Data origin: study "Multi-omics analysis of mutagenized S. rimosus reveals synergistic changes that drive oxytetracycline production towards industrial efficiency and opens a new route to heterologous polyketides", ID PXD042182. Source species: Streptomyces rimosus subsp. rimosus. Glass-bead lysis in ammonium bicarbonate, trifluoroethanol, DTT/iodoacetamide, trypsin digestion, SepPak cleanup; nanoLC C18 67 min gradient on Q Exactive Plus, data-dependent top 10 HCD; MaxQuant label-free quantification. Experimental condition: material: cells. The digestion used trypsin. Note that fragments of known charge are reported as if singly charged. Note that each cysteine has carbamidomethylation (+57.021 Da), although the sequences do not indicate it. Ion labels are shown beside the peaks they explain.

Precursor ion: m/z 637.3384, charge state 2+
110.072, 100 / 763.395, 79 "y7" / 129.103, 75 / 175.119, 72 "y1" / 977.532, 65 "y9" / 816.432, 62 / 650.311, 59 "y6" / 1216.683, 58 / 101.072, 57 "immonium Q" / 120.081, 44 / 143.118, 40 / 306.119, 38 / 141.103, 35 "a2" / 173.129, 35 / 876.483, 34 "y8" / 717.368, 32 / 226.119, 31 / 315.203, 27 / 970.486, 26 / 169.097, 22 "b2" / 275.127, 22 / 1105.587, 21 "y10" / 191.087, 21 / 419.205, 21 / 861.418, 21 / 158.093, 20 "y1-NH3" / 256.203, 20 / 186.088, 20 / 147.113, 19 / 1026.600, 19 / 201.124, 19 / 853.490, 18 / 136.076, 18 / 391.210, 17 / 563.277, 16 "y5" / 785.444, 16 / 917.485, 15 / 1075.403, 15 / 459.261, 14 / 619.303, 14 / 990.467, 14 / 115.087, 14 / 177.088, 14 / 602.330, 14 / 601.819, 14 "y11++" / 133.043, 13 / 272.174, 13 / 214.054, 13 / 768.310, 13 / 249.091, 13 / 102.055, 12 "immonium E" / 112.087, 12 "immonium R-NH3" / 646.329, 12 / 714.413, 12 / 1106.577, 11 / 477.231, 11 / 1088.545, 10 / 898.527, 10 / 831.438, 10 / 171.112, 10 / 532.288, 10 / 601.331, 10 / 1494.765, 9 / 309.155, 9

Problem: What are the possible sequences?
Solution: APQTLLSSEATR
Certainty: 99%
Alternatives: none found

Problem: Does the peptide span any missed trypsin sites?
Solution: None were missed.